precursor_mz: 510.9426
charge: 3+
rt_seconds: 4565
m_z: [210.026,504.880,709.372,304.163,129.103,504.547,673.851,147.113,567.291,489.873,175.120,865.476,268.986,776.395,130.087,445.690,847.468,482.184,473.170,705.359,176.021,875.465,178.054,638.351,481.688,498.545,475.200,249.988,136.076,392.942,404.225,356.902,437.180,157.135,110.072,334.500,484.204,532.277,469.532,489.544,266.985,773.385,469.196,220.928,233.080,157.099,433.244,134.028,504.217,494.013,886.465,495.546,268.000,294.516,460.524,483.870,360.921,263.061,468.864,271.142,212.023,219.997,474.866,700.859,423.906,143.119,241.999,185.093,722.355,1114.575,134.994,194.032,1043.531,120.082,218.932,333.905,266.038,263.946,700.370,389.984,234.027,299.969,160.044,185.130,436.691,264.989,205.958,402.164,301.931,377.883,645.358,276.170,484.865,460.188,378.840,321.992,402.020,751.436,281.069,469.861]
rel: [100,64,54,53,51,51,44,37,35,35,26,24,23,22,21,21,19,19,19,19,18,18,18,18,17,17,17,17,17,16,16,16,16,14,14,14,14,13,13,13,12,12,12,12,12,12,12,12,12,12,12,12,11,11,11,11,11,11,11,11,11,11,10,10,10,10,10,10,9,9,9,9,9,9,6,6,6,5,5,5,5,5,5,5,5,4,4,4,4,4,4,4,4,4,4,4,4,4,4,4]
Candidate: IATSRDELIIDER
How sure: possible, 50%
Close rivals: IATSRDELILDER (possible, 50%)
Measured neutral mass: 1529.806 Da
Peak annotations for the leading candidate:
709.372	y12(2+)
304.163	y2
673.851	y11(2+)
175.120	y1
157.135	a2
532.277	y4
773.385	b7
886.465	b8
700.859	y12-NH3(2+)
700.370	y12-H2O(2+)
185.130	b2
402.164	y3-NH3
645.358	y5

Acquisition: Peptides were produced with trypsin as the protease. The peptides were measured on Q Exactive.